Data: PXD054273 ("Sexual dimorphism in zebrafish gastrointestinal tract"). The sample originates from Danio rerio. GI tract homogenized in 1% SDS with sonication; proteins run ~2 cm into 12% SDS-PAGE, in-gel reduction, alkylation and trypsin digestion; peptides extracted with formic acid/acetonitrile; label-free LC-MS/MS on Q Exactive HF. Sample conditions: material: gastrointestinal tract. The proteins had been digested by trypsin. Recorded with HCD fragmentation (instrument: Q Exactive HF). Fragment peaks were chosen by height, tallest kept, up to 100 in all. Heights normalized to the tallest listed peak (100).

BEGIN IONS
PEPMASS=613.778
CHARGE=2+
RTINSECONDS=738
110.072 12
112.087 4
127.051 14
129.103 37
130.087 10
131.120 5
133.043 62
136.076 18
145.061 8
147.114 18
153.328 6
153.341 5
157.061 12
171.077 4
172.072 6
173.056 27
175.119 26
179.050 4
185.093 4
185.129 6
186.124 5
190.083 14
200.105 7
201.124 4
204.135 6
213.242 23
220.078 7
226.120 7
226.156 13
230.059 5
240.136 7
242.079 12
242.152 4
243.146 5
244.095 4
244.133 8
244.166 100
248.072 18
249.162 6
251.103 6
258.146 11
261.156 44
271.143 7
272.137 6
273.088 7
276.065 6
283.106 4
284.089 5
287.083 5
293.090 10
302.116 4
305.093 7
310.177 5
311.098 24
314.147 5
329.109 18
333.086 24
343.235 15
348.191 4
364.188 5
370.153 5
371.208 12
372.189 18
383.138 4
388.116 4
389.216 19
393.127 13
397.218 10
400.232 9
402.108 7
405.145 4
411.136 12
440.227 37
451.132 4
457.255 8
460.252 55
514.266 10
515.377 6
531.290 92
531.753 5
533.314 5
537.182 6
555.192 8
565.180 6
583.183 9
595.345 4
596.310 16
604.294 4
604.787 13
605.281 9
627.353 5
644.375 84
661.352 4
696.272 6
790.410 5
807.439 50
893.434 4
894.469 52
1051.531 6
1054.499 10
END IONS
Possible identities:
- GDC(cam)SYIAAQNK [99%]
PTMs: carbamidomethylation on C3; Formula: C50H79N15O19S; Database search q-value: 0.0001; Organism: Danio rerio; Stretches of unproven order: G1-D2
Peak identities:
y1: 147.114
y2: 261.156
y3: 389.216
y4: 460.252
y5: 531.290
y6: 644.375
y7: 807.439
y8: 894.469
y9: 1054.499
b2: 173.056
b3: 333.086
b5: 583.183
b6: 696.272
y1-H2O: 129.103
y1-NH3: 130.087
y2-H2O: 243.146
y2-NH3: 244.133
y3-H2O: 371.208
y3-NH3: 372.189
y5-NH3: 514.266
y6-NH3: 627.353
y7-NH3: 790.410
b4-H2O: 402.108
a2: 145.061
a3: 305.093
a5: 555.192
IA internal: 185.129
AQ internal: 200.105
C(cam)S-CO internal: 220.078
C(cam)S-H2O internal: 230.059
C(cam)S internal: 248.072
SY internal: 251.103
AAQ internal: 271.143
DC(cam) internal: 276.065
AQN internal: 314.147
YIA internal: 348.191
SYI internal: 364.188
C(cam)SY-H2O internal: 393.127
C(cam)SY internal: 411.136
immonium C(cam): 133.043
immonium Y: 136.076